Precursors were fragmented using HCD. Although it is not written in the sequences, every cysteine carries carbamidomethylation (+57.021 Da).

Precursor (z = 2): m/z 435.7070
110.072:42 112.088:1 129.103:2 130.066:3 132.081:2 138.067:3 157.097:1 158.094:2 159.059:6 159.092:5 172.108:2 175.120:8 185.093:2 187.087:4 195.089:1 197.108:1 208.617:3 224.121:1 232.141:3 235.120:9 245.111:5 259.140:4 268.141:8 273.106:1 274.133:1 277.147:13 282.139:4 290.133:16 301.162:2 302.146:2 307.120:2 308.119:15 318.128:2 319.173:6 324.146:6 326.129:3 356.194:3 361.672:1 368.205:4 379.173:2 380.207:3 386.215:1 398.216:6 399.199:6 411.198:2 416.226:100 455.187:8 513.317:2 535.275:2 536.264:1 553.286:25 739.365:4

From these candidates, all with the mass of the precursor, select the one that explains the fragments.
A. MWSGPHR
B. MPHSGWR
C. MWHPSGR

It's C: MWHPSGR. b and y ions with a match: 5 for A, 2 for B and 10 for C.

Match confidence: secure
Fragment matches:
- y1, 175.120
- y2, 232.141
- y3, 319.173
- y4, 416.226
- y4²⁺, 208.617
- y5, 553.286
- y5²⁺, 277.147
- y6, 739.365
- b2, 318.128
- b3, 455.187
- y1-NH3, 158.094
- y3-H2O, 301.162
- y3-NH3, 302.146
- y4-H2O, 398.216
- y4-NH3, 399.199
- y5-H2O, 535.275
- y5-NH3, 536.264
- y5-H2O²⁺, 268.141
- y6-NH3²⁺, 361.672
- a2, 290.133
- int PS-CO, 157.097
- int PS, 185.093
- int HP, 235.120
- int WH, 324.146
- int HPSG, 379.173
- H immonium, 110.072
- R-NH3 immonium, 112.088
- W immonium, 159.092